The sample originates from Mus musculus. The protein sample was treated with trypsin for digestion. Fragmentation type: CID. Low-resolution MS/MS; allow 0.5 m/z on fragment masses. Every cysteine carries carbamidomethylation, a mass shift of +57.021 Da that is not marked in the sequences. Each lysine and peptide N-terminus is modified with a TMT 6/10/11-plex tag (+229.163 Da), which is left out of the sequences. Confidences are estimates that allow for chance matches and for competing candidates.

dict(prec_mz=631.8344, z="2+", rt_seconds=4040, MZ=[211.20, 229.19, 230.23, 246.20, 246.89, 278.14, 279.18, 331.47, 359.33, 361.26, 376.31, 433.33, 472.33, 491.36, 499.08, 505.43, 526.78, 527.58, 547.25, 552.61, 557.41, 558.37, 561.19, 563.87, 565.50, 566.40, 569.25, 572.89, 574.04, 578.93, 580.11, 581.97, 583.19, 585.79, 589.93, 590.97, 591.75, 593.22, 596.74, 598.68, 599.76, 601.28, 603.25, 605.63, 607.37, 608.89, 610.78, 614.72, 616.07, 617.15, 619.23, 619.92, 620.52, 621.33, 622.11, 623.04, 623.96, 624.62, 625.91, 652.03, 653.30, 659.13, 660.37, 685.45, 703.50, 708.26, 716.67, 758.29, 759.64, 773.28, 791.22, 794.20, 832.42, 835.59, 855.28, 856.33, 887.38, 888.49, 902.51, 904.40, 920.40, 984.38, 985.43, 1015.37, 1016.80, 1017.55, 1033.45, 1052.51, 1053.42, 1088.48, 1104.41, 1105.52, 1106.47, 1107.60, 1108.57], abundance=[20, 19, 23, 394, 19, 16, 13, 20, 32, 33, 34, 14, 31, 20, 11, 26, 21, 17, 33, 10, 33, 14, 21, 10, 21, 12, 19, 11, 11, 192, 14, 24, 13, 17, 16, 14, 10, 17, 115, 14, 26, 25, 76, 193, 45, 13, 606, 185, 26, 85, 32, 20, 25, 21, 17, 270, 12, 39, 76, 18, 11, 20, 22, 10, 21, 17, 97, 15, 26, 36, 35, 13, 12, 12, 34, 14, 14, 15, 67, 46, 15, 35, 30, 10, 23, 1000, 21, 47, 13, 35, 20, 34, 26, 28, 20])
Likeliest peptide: ELMLGEDAR
How sure: near certain, 99%
Close rivals: none
Modified residues: only the fixed ones
Precursor mass error: +0.3 ppm
Matched intensity: 42%
Bonds covered: 7 of 8
Taxon: Mus musculus
Observed mass: 1261.654 Da
Peak labels:
246.20  y(2)
361.26  y(3)
547.25  y(5)
660.37  y(6)
791.22  y(7)
904.40  y(8)
359.33  b(1)
603.25  b(3)
716.67  b(4)
902.51  b(6)
1017.55  b(7)
1088.48  b(8)
623.04  p-H2O^2+